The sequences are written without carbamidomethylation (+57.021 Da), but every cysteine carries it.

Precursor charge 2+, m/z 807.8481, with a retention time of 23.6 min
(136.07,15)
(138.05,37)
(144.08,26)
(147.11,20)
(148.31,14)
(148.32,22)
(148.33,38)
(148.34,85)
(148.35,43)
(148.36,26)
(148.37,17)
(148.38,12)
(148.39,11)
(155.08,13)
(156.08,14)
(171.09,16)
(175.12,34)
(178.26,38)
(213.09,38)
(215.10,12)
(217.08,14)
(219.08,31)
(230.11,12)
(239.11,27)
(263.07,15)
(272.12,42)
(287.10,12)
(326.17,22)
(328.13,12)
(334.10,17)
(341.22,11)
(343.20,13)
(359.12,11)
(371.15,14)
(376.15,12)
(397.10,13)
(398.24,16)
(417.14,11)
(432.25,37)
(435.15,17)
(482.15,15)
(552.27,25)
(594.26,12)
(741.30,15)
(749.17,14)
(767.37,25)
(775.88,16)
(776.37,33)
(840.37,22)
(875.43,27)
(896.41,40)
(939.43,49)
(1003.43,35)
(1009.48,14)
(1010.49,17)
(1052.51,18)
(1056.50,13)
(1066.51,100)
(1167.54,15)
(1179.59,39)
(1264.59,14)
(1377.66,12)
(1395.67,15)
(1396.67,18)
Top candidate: DGNPDIYVM[Oxidation]NM[Oxidation]ASR
ID confidence: fairly confident, 90%
Mods: oxidation on M9 and oxidation on M11 | Formula: C65H103N19O25S2 | Monoisotopic mass: 1613.6814 Da | Precursor error: +0.2 ppm | Share of listed intensity explained: 19% | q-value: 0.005 | Neutral mass: 1613.682 Da | Stretches of unproven order: D1-N3, P4-I6, N10-S13
Annotated peaks:
136.07	immonium Y
175.12	y1
287.10	b3
482.15	b5-NH3
594.26	y5
741.30	y6
776.37	y7-CH4SO
840.37	y7
939.43	y8-CH4SO
1003.43	y8
1052.51	y9-CH4SO
1167.54	y10-CH4SO
1264.59	y11-CH4SO
Probably mixed in: AM[Oxidation]DTLGIEYGDKER/2 at m/z 807.38, with b2 219.08, b3 334.10, y3 432.25, b4 435.15, y6 767.37, y7 896.41, y8 1009.48, y9 1066.51, y10 1179.59, y12 1395.67

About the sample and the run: The protease here was trypsin. Spectra were recorded on Orbitrap Fusion Lumos using HCD fragmentation.